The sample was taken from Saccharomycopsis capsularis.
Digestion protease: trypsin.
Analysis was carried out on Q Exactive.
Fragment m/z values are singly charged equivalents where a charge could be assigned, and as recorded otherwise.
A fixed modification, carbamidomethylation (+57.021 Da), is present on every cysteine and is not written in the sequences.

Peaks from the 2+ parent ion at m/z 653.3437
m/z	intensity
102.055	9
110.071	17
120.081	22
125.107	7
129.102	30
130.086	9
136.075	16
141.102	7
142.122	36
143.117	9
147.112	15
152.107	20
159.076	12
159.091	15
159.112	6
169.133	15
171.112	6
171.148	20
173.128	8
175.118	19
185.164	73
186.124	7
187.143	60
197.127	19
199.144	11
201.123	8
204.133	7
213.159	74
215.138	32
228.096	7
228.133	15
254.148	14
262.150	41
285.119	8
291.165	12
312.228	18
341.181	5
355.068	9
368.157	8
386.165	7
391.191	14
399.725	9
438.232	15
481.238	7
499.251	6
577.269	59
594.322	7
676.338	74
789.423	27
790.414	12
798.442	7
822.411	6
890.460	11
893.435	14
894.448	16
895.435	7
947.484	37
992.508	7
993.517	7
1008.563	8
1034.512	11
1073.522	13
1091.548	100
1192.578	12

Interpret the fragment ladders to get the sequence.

The precursor at m/z 653.3437 with charge 2+ has a neutral mass of 1304.673 Da.

y ladder (C-terminus first), start = water + proton (19.018):
y1 175.118: +156.100 = R
y2 262.150: +87.032 = S
y3 391.191: +129.041 = E
y4 577.269: +186.078 = W
y5 676.338: +99.069 = V
y6 789.423: +113.085 = L/I
y7 890.460: +101.037 = T
y8 947.484: +57.024 = G
y9 1034.512: +87.028 = S
y10 1091.548: +57.036 = G
y11 1192.578: +101.030 = T
The whole peptide (MH+) lies 113.10 above the last y ion, matching L/I

The matched peptide reads LTGSGTIVWESR and has a calculated mass of 1304.672 Da. The steps do not tell L from I, so the letters chosen there are not shown by the ladders.

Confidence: near certain
Fragment annotation:
m/z 102.055: immonium E
m/z 159.076: TG internal
m/z 159.091: immonium W
m/z 175.118: y1
m/z 185.164: IV-CO internal
m/z 187.143: a2
m/z 197.127: b2-H2O
m/z 213.159: IV internal
m/z 215.138: b2
m/z 254.148: b3-H2O
m/z 262.150: y2
m/z 341.181: b4-H2O
m/z 391.191: y3
m/z 499.251: b6-H2O
m/z 577.269: y4
m/z 676.338: y5
m/z 789.423: y6
m/z 890.460: y7
m/z 947.484: y8
m/z 1034.512: y9
m/z 1073.522: y10-H2O
m/z 1091.548: y10
m/z 1192.578: y11